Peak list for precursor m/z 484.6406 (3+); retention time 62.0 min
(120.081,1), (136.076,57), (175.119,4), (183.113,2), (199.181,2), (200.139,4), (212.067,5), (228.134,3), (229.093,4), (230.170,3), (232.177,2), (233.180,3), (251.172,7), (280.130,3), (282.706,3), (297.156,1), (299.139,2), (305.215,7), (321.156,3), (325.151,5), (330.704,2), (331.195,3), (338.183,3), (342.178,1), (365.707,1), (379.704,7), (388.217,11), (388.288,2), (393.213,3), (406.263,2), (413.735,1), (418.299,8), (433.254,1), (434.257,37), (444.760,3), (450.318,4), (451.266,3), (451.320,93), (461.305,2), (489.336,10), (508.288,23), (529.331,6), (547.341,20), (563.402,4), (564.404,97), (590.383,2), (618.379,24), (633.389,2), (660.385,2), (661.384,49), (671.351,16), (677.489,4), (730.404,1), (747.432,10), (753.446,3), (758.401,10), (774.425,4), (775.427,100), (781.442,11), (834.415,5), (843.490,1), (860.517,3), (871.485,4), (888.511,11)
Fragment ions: y1 +K[TMTpro] = 451.320; y2 +L = 564.404; y2^2 = 282.706; y3 +L = 677.489; b1 +[TMTpro]-E = 434.257; b2 +I = 547.341; b3 +N = 661.384; b4 +N = 775.427; b5 +L = 888.511; b2-H2O = 529.331; b4-NH3 = 758.401; b5-NH3 = 871.485; a1 = 406.263; a3 = 633.389; a4 = 747.432; a5 = 860.517; int IN-CO = 200.139; int IN = 228.134; int NN = 229.093; int INN = 342.178; tag ion = 305.215
First choice: [TMTpro]-EINNLLK[TMTpro] (prob. 0.70); [TMTpro]-ELNNLLK[TMTpro] (prob. 0.25)
Mass alone cannot separate the I and L versions.
Neutral mass: 1450.900 Da

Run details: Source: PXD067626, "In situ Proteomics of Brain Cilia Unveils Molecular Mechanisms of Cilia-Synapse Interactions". Source organism: Mus musculus. Recorded for this sample: extract: streptavidin-enriched biotinylated proteins; fraction: fraction 7. Peptides were produced with trypsin as the protease. Spectra were acquired by HCD fragmentation.